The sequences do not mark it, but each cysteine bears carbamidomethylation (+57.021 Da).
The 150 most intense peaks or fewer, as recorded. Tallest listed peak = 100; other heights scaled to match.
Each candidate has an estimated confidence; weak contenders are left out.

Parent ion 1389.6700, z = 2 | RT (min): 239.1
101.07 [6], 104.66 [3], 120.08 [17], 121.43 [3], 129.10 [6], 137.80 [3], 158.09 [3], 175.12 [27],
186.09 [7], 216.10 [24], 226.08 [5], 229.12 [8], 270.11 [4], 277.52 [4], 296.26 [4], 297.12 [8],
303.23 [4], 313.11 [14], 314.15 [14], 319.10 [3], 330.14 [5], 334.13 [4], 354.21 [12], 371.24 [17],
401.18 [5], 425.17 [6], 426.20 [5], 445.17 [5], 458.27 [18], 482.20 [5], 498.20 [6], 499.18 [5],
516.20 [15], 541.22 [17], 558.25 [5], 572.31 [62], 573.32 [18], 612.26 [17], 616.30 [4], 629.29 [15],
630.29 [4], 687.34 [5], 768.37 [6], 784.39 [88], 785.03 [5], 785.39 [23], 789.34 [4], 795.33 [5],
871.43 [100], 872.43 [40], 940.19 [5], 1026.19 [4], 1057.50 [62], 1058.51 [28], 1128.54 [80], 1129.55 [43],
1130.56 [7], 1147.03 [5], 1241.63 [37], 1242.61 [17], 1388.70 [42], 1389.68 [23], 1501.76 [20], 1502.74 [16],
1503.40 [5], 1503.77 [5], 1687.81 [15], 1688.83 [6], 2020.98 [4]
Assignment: LDSQNAQGFEWLFLAWSPDNSPVR isolated at M+1 - highly likely
PTMs: none
Formula: C127H181N33O38
Calculated mass: 2776.3245 Da
Bond coverage: 15 of 23
Source protein: Twinfilin-2 (TWF2, Q6IBS0)
Protein positions: 73-96
Precursor neutral mass: 2777.325 Da (M+1 peak)
Residues the ladder does not order: L1-D2, S3-N5, G8-W11, L12-F13, P22-V23
Peak assignments: {"101.07": "imm(Q)", "120.08": "imm(F)", "158.09": "y1-NH3", "175.12": "y1", "186.09": "NA internal", "216.10": "SQ internal", "229.12": "b2", "314.15": "QNA internal", "330.14": "SQN internal", "354.21": "y3-NH3", "371.24": "y3", "401.18": "SQNA internal", "426.20": "b4-H2O", "445.17": "DSQN internal", "458.27": "y4", "541.22": "b5-NH3", "558.25": "b5", "572.31": "y5", "573.32": "y5 iso1", "612.26": "b6-NH3", "629.29": "b6", "630.29": "b6 iso1", "687.34": "y6", "784.39": "y7", "785.39": "y7 iso1", "871.43": "y8", "872.43": "y8 iso1", "1057.50": "y9", "1058.51": "y9 iso1", "1128.54": "y10", "1129.55": "y10 iso1", "1130.56": "y10 iso2", "1241.63": "y11", "1501.76": "y13", "2020.98": "y17"}

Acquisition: Species of origin: Homo sapiens. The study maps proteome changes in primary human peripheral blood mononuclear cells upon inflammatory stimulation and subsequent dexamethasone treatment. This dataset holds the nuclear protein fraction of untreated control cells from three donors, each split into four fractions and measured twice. The sample: material: peripheral blood mononuclear cells; treatment: untreated control; extract: nuclear proteins; method: Q Exactive LC-MS/MS. Digest: trypsin. Method used for fragmentation: HCD.